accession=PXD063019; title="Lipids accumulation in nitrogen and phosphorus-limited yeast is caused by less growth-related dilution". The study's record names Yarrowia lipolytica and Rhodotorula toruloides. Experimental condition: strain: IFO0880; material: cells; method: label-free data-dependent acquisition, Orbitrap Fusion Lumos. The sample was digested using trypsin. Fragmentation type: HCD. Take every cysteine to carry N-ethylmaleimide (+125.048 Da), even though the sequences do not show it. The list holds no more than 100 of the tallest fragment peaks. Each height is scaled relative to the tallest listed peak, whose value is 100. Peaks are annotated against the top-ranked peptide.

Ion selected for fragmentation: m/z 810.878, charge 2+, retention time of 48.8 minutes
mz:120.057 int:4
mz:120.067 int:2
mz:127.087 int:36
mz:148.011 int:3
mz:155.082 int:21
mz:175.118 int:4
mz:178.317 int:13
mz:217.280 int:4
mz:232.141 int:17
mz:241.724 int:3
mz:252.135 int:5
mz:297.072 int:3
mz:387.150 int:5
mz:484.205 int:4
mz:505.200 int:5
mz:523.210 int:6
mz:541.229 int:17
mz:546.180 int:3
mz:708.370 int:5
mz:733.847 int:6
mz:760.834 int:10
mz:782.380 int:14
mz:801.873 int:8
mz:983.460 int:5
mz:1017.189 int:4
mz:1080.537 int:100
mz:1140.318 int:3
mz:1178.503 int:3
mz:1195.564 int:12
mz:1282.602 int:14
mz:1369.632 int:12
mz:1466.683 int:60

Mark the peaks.
m/z 175.118: y1 +R
m/z 232.141: y2 +G
m/z 708.370: y6
m/z 1080.537: y10
m/z 1195.564: y11 +D
m/z 1282.602: y12 +S
m/z 1369.632: y13 +S
m/z 1466.683: y14 +P
m/z 733.847: y14 2+
m/z 782.380: y15 2+ +P
m/z 155.082: b2 +GP
m/z 252.135: b3 +P
m/z 541.229: b6 +SSD
m/z 523.210: b6-H2O
m/z 127.087: a2
m/z 801.873: p-H2O 2+
m/z 387.150: internal PSSD
m/z 484.205: internal PPSSD

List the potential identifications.
GPPSSDPSTSTLFDGR
Match confidence: firm

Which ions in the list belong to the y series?
y1, y2, y6, y10, y11, y12, y13, y14 and y15.

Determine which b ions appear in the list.
b2, b3 and b6.